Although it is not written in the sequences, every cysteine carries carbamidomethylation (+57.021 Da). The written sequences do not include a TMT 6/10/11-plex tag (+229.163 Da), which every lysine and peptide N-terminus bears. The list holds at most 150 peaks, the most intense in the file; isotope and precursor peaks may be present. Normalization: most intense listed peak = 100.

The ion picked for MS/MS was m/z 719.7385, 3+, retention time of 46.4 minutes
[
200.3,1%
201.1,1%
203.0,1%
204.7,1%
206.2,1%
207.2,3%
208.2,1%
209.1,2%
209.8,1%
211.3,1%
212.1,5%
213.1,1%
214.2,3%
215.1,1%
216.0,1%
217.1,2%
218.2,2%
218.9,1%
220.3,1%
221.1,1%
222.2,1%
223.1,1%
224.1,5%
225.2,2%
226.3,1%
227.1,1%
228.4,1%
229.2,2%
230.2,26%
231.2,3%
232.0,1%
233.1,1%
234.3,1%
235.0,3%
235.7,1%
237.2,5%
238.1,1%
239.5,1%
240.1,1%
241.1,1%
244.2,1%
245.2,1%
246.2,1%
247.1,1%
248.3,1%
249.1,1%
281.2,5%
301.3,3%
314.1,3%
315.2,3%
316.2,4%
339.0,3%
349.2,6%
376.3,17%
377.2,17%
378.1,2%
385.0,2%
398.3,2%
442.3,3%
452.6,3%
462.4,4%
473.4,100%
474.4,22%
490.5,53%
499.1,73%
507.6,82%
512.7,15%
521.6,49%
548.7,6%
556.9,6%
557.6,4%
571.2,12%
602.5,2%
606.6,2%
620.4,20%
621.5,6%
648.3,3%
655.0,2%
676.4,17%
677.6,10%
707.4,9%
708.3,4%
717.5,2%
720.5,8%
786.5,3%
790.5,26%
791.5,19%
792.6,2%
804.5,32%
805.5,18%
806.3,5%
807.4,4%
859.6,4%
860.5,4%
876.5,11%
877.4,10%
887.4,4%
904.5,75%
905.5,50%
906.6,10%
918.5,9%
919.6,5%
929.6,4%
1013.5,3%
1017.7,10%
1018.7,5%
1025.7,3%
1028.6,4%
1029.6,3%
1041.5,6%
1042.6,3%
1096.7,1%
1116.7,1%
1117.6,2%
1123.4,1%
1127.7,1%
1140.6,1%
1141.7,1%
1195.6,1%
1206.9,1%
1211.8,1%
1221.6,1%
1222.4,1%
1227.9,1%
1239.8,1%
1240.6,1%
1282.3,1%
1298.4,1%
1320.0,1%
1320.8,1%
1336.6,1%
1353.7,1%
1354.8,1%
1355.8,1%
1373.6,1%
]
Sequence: FLWNNHVVNPSFPK, probability 99%
Elemental formula: C98[13C]8H155N23[15N]2O23; Calculated monoisotopic mass: 2156.1937 Da; Explained intensity: 58%; Backbone bonds with an ion: 12 of 13; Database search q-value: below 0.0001; Precursor neutral mass: 2156.194 Da; Residues the ladder does not order: F1-L2
Peak identities: 237.2 = y2^2+; 349.2 = a1; 376.3 = y1; 462.4 = a2; 473.4 = y2; 474.4 = y2 isotope; 490.5 = b2; 521.6 = b6^2+; 571.2 = b7^2+; 602.5 = y3-H2O; 620.4 = y3; 621.5 = y3 isotope; 676.4 = b3; 707.4 = y4; 708.3 = y4 isotope; 786.5 = y5-H2O; 790.5 = b4; 804.5 = y5; 805.5 = y5 isotope; 876.5 = a5; 887.4 = b5-NH3; 904.5 = b5; 905.5 = b5 isotope; 918.5 = y6; 919.6 = y6 isotope; 1013.5 = a6; 1017.7 = y7; 1018.7 = y7 isotope; 1041.5 = b6; 1042.6 = b6 isotope

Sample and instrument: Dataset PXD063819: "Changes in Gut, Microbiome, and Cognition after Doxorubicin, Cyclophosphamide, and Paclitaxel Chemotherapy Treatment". The sample analysed here came from Mus musculus. For digestion, trypsin was used. Instrument for these spectra: Orbitrap Eclipse. Fragments were measured at unit resolution, so match them within 0.5 m/z.